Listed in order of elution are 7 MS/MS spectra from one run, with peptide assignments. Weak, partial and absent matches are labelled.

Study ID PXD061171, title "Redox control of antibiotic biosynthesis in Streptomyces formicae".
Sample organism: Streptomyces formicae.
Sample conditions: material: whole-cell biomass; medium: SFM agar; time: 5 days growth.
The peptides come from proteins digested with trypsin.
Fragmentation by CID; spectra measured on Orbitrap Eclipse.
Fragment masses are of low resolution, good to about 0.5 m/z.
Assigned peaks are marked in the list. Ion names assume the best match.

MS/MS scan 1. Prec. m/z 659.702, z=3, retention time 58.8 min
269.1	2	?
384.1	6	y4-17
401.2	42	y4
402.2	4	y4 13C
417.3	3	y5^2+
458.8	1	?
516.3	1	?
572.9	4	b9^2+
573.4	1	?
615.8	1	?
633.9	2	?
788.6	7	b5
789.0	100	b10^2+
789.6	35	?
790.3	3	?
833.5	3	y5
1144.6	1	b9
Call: (+304.21)-IESGPGADIK(+304.21)PGNN (0.60)
Observed mass: 1976.084 Da

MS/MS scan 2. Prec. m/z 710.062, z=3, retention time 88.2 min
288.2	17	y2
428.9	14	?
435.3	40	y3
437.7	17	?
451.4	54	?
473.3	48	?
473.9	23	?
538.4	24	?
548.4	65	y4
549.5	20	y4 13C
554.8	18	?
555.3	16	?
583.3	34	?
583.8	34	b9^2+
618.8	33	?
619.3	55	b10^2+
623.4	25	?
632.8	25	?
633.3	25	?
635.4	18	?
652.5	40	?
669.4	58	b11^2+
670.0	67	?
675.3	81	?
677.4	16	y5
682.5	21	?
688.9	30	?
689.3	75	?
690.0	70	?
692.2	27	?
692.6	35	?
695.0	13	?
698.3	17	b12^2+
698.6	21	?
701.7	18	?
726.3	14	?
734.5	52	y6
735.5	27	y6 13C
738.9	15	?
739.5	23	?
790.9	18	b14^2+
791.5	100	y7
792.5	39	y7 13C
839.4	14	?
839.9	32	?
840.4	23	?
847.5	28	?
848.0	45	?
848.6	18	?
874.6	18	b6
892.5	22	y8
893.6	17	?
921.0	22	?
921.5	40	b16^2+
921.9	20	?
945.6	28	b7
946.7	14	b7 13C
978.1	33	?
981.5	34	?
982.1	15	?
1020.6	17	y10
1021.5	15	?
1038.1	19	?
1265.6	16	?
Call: (+304.21)-IAGNTIAYGATGGELFLR (0.99)
Molecular formula: C90[13C]7H155N23[15N]2O28 | Backbone bonds with an ion: 11 of 17 | Observed mass: 2127.164 Da

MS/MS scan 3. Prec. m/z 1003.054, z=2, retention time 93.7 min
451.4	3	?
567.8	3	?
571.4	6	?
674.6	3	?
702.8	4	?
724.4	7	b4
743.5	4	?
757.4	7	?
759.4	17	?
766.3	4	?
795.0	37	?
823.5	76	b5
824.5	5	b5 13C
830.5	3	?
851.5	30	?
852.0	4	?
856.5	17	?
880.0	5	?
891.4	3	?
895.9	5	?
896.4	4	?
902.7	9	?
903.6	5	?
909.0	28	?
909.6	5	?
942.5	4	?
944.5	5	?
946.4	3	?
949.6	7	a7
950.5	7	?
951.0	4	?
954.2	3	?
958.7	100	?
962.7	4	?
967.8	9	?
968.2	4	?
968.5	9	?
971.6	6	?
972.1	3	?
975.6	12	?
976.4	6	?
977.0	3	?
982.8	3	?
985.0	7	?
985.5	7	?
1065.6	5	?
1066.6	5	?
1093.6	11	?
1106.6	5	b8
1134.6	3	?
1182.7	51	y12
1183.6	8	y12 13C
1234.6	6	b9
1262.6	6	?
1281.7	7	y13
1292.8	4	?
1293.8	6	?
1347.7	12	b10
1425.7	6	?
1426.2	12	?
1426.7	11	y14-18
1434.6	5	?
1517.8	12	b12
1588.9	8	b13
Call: (+304.21)-QAGYVPGEQIGLALDVA (0.90)
Molecular formula: C84[13C]7H146N20[15N]2O28 | Backbone bonds with an ion: 7 of 16 | Observed mass: 2004.093 Da

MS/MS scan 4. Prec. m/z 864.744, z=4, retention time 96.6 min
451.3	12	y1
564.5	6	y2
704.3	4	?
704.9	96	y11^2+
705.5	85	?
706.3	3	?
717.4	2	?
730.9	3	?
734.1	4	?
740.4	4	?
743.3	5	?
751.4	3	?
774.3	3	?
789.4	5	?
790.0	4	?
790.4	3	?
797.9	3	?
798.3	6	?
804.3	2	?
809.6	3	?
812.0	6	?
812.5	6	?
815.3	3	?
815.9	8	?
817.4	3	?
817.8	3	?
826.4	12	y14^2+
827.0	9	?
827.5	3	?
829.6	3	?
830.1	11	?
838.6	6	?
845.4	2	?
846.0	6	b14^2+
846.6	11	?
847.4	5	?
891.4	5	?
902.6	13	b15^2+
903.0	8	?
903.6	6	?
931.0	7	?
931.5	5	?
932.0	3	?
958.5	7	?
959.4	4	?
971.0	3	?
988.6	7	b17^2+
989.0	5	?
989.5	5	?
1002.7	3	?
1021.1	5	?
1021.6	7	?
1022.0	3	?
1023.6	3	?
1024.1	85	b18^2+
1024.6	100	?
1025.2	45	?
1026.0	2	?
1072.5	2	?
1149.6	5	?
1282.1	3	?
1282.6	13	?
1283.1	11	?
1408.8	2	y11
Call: (+304.21)-HVLVNASPEALAALLGDAPPPPAEGAQLK(+304.21) as its M+1 isotope (0.90)
Molecular formula: C144[13C]14H258N36[15N]4O45 | Backbone bonds with an ion: 6 of 28 | Observed mass: 3454.947 Da (M+1 peak)

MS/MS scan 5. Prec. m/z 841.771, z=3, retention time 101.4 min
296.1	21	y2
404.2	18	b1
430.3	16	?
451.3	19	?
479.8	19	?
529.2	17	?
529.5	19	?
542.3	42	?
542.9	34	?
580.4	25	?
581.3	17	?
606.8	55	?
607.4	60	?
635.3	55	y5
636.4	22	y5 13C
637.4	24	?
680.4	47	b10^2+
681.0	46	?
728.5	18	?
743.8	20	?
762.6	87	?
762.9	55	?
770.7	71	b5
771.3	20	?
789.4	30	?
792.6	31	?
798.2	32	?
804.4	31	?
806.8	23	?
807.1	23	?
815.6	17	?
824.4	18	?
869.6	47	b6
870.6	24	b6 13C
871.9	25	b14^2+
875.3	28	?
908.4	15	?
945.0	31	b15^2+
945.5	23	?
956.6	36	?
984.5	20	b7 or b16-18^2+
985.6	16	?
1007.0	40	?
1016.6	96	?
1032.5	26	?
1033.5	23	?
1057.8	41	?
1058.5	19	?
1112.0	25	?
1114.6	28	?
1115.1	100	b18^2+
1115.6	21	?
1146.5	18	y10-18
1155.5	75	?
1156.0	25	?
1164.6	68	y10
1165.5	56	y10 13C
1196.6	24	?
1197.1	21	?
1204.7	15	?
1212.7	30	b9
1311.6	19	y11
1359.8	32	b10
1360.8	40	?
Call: (+304.21)-VIGPVVDVEFPVDAM(+15.99)PEIYN (0.90)
Molecular formula: C110[13C]7H180N22[15N]2O35S | Backbone bonds with an ion: 8 of 19 | Observed mass: 2522.291 Da

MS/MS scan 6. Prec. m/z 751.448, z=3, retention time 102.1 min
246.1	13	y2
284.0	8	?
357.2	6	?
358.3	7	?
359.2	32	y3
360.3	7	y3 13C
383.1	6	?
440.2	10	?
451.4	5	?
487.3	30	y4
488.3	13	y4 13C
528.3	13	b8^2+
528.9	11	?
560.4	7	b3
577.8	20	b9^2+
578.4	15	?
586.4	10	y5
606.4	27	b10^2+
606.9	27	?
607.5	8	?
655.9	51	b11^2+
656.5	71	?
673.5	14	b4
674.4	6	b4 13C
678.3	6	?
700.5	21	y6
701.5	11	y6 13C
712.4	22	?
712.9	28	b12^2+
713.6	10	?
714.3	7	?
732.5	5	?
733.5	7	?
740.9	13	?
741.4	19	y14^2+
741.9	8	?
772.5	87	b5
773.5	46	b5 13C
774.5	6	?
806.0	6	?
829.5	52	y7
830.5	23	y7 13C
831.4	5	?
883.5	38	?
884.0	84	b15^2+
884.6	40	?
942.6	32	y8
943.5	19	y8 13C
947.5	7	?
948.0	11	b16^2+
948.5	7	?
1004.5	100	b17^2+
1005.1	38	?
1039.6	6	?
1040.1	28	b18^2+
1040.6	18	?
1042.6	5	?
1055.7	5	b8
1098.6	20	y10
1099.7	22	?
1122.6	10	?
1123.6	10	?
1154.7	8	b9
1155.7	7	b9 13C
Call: (+304.21)-AAILVPDAVGVLENVQIAR (0.99)
Molecular formula: C95[13C]7H175N25[15N]2O29 | Backbone bonds with an ion: 14 of 18 | Observed mass: 2251.322 Da

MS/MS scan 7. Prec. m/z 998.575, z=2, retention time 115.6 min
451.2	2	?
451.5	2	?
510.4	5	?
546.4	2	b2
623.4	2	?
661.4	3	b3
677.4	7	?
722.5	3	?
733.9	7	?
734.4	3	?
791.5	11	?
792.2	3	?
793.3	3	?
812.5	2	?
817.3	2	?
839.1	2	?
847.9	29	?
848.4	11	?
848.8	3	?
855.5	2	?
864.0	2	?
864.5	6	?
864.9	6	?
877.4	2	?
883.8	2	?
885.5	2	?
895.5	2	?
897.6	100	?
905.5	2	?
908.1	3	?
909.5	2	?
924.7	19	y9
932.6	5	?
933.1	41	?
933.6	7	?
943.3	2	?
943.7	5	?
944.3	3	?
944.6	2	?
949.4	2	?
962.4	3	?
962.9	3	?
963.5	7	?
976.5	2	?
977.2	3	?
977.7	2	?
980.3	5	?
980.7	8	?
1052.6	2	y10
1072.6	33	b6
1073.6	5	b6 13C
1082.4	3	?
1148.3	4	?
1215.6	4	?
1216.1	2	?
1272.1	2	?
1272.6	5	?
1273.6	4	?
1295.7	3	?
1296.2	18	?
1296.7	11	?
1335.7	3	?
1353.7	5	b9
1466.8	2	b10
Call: (+304.21)-LQDPWQPALLDLVAL (0.90)
Molecular formula: C88[13C]7H151N19[15N]2O25 | Backbone bonds with an ion: 6 of 14 | Observed mass: 1995.135 Da